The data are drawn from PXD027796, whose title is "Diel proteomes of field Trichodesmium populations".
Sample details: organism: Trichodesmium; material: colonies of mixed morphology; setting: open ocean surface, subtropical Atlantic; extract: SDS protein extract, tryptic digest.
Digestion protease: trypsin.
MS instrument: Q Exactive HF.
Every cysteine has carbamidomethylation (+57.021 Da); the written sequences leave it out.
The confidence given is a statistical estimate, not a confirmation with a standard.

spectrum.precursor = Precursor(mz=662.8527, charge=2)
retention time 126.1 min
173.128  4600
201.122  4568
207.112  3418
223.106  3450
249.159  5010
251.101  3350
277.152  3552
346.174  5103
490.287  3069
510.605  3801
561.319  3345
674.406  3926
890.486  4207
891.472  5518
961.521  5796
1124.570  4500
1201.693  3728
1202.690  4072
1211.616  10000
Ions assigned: 490.29 y4 | 561.32 y5 | 674.41 y6 | 890.49 y8 | 961.52 y9 | 1124.57 y10 | 1211.62 y11 | 201.12 b2 | 346.17 b3-H2O | 173.13 a2 | 223.11 int(SY-CO) | 251.10 int(SY)
ID: LSYATDLATIEK
Certainty: uncertain
Lower-ranked matches: ISYATDLATIEK [uncertain]
I/L variants: identical fragment masses.
Measured neutral mass: 1323.691 Da